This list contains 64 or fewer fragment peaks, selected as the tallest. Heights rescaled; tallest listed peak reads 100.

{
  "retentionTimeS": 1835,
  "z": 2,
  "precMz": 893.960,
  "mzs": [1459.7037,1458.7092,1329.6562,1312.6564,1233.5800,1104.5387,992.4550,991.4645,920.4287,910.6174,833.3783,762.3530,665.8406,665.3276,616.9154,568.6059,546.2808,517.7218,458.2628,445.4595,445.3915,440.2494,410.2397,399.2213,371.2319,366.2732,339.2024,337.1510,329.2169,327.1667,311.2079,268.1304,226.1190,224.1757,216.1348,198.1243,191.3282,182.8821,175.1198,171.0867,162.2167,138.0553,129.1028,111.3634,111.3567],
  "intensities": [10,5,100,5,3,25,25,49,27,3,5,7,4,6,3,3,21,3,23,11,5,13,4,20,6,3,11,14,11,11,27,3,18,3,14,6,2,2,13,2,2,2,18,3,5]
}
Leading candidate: SKLEPQIASASEYAHR - 0.99
Mods: none; Molecular formula: C77H123N23O26; Explained intensity: 72%; From protein: Perilipin-3 (PLIN3, O60664); Protein positions: 83-98; Observed mass: 1785.905 Da
Fragment annotation:
175.12 → y1
198.12 → b2-H2O
216.13 → b2
226.12 → int. PQ
311.21 → b3-H2O
329.22 → b3
339.20 → int. PQI
371.23 → int. KLE
410.24 → int. PQIA
440.25 → b4-H2O
458.26 → b4
546.28 → y4
665.33 → y12^2
762.35 → y6
833.38 → y7
920.43 → y8
991.46 → y9
1104.54 → y10
1329.66 → y12
1458.71 → y13
1459.70 → y13 iso1

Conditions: The sample material stems from Homo sapiens. Fragmented by HCD.